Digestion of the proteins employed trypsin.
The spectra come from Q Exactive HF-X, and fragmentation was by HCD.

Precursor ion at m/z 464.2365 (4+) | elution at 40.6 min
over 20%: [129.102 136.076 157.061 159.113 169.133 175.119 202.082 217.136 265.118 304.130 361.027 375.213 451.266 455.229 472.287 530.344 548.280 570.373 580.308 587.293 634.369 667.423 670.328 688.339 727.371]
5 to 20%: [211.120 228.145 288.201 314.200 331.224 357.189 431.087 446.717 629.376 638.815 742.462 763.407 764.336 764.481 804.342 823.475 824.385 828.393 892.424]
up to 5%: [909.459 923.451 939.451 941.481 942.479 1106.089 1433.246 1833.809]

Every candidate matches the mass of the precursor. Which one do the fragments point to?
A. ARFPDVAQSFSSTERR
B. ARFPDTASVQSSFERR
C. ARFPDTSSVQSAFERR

Option B, ARFPDTASVQSSFERR.

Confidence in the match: 0.99
Identified fragments: y9 2+ (548.280), y1 (175.119), b5 (587.293), y7 2+ (455.229), b3 (375.213), b6-H2O (670.328), b6 (688.339), b2-NH3 (211.120), y7-NH3 2+ (446.717), b2 (228.145), y2 (331.224), b8-H2O (828.393), y7-NH3 (892.424), y7 (909.459)